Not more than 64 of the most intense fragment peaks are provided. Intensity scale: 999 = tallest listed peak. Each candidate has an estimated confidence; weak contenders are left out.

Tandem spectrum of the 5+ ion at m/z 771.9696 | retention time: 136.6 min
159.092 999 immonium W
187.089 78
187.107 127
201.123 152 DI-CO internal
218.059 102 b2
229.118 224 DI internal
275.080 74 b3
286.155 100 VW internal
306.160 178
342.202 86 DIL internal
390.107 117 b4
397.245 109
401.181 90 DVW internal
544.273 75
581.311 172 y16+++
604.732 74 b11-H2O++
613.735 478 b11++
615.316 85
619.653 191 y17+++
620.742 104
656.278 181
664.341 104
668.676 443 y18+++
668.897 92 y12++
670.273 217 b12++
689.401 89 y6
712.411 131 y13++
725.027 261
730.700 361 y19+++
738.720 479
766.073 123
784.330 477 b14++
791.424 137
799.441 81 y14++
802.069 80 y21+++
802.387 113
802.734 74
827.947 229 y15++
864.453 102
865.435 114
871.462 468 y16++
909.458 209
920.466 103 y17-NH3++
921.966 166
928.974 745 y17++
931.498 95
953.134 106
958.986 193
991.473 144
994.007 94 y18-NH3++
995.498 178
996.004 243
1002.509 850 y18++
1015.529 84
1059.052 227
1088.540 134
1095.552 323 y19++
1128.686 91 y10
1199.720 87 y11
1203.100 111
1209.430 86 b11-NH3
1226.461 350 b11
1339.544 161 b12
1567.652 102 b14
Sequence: C[Carbamidomethyl]GGDSFTKEEDILDVWFDSGC[Propionamide]SHAAVIRPLGFQK (prob. 90%)
Calculated mass: 3854.8032 Da
Intensity explained: 66%
Bond coverage: 18 of 33
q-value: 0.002
Taxon: Aquifex aeolicus
Observed mass: 3854.812 Da

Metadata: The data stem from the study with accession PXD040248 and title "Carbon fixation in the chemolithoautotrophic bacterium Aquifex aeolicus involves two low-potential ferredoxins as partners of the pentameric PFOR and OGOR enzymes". The sample material stems from Aquifex aeolicus. Recorded for this sample: strain: VF5; material: cells; medium: SME mineral medium with H2/CO2 and thiosulfate; time: late exponential phase; extract: soluble fraction. Protease used: trypsin. Fragment spectra were generated by HCD and measured on Q Exactive.